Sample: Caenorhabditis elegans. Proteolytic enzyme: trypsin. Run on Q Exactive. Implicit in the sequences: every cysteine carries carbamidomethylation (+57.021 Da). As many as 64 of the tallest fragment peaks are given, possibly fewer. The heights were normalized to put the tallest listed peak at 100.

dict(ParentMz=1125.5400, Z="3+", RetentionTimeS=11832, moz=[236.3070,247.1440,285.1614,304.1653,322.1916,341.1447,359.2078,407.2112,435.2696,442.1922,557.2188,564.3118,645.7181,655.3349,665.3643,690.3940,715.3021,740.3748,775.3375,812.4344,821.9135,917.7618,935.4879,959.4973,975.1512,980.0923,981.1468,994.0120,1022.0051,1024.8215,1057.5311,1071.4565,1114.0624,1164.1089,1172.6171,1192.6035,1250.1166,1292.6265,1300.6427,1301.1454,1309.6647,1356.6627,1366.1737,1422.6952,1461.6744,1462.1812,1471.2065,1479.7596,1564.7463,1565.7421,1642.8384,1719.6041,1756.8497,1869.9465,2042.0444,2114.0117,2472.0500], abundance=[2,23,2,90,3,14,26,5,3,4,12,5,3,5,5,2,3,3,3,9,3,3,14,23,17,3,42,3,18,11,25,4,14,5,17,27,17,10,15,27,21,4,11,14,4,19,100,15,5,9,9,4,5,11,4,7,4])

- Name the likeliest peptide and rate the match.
  FVGMPNETDGTLAGDLNYGLHNVFFTELFR
Est. probability: 0.99

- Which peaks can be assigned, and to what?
  247.1440 [b2]; 304.1653 [b3]; 322.1916 [y2]; 341.1447 [PNE internal]; 435.2696 [y3]; 442.1922 [PNET internal]; 557.2188 [PNETD internal]; 564.3118 [y4]; 655.3349 [y10^2]; 665.3643 [y5]; 775.3375 [b7]; 812.4344 [y6]; 821.9135 [y13^2]; 935.4879 [y15^2]; 959.4973 [y7]; 1164.1089 [y20^2]; 1172.6171 [y9]; 1192.6035 [y21^2]; 1250.1166 [y22^2]; 1292.6265 [y10-NH3]; 1300.6427 [y23^2]; 1301.1454 [y23^2+i]; 1309.6647 [y10]; 1356.6627 [y24-NH3^2]; 1461.6744 [b27-H2O^2]; 1462.1812 [b27-NH3^2]; 1479.7596 [y12]; 1564.7463 [y28^2]; 1642.8384 [y13]; 1756.8497 [y14]; 1869.9465 [y15]; 2042.0444 [y17]

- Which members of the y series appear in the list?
  y2, y3, y4, y5, y6, y7, y9, y10, y12, y13, y14, y15, y17, y20, y21, y22, y23 and y28.

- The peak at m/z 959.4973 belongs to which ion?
  That peak, m/z 959.4973, is y7: the last 7 residues (FFTELFR), charge 1+.

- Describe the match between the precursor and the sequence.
  Error -2.8 ppm vs. calculated m/z 1125.5432.

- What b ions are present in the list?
  b2, b3 and b7.